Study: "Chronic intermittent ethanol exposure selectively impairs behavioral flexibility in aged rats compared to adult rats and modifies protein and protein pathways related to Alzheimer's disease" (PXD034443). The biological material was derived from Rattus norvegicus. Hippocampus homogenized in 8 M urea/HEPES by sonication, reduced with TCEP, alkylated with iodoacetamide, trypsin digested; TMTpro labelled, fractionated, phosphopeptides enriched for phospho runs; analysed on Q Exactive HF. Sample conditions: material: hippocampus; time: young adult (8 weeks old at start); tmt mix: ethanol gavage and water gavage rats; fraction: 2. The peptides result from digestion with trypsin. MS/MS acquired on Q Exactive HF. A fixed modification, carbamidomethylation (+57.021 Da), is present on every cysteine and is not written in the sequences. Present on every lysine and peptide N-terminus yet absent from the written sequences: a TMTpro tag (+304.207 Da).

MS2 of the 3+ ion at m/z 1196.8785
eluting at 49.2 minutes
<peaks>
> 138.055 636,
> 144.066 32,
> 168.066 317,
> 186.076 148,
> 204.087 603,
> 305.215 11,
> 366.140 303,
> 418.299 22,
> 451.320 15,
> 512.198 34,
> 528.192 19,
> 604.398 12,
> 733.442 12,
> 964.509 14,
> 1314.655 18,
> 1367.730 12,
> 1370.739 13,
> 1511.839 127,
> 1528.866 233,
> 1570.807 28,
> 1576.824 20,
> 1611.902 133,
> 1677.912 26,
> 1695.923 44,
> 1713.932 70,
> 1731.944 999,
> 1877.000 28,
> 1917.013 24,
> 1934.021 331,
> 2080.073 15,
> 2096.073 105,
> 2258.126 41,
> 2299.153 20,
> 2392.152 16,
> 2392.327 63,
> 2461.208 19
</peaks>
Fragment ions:
451.32 y1
418.30 b1
604.40 b3
733.44 b4
964.51 b6
138.06 HexNAc fragment oxonium
144.07 HexNAc fragment oxonium
168.07 HexNAc-2H2O oxonium
186.08 HexNAc-H2O oxonium
204.09 HexNAc oxonium
366.14 HexHexNAc oxonium
512.20 HexHexNAcFuc oxonium
528.19 Hex2HexNAc oxonium
1528.87 Y0
1731.94 Y1
305.22 tag ion
Potential peptides: {"LSVECANK, glycosylated (about 2060 Da of glycan, composition uncertain)": "90%"}